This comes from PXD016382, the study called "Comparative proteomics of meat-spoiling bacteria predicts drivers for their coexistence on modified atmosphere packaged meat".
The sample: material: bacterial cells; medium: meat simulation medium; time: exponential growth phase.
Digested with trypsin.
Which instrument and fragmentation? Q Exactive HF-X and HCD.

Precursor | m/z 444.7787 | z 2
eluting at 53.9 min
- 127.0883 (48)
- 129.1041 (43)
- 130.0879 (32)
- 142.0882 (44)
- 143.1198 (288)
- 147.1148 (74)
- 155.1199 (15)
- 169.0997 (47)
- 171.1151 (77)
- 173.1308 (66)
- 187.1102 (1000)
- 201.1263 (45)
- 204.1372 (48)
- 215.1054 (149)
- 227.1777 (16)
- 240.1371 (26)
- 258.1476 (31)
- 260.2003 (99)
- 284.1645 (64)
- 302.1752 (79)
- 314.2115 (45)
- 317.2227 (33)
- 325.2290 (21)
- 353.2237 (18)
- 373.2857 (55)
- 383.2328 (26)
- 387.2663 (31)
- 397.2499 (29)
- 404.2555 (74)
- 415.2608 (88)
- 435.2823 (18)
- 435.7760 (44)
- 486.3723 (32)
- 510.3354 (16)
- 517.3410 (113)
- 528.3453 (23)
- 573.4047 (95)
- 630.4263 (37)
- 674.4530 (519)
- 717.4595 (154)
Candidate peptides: {"DVTSLLLK": "99%"}
Elemental formula: C40H73N9O13; Mass error: +11.3 ppm; Matched intensity: 68%; Cleavages seen: 7 of 7; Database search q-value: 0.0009; Species: Leuconostoc gasicomitatum
Labelled peaks: {"147.1148": "y1+", "260.2003": "y2+", "373.2857": "y3+", "486.3723": "y4+", "573.4047": "y5+", "674.4530": "y6+", "387.2663": "y7++", "215.1054": "b2+", "129.1041": "y1-H2O+", "130.0879": "y1-NH3+", "187.1102": "a2+", "435.7760": "precursor-H2O++", "173.1308": "internal-VT-CO", "201.1263": "internal-VT", "227.1777": "internal-LL", "284.1645": "internal-TSL-H2O", "302.1752": "internal-TSL", "314.2115": "internal-SLL", "415.2608": "internal-TSLL"}